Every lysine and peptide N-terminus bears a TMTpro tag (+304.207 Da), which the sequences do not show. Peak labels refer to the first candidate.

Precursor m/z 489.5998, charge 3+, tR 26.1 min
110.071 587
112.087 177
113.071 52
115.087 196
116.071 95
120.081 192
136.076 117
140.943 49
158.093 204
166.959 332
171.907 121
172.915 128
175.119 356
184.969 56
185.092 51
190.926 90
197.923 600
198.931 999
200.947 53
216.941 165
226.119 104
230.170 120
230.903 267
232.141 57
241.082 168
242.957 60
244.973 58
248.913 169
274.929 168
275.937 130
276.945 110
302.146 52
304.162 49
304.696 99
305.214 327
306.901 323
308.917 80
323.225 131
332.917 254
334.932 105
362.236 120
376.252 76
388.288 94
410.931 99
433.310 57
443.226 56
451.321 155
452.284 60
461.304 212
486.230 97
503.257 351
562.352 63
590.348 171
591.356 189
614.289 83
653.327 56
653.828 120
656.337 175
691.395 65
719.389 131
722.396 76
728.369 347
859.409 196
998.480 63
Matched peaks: 112.09 Imm-R-NH3 | 120.08 Imm-F | 158.09 y1-NH3 | 175.12 y1 | 232.14 y2 | 302.15 y3-NH3 | 304.70 b2^2 | 305.21 cleaved tag | 452.28 b1 | 486.23 y5-NH3 | 503.26 y5 | 591.36 b2-NH3 | 614.29 y6-NH3 | 722.40 b3-NH3 | 728.37 y7 | 859.41 y8 | 998.48 y9-NH3
Rank 1: FRMPQPSSGR 0.99
Modifications: only the fixed ones
Monoisotopic mass: 1465.7785 Da
Explained intensity: 28%
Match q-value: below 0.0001
Protein's organism: Homo sapiens
Precursor neutral mass: 1465.778 Da

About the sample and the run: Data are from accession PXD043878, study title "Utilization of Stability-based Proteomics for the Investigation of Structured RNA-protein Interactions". Sample origin: Homo sapiens. The digest was prepared with trypsin. Tandem mass spectra were obtained on Orbitrap Exploris 480 by means of HCD fragmentation.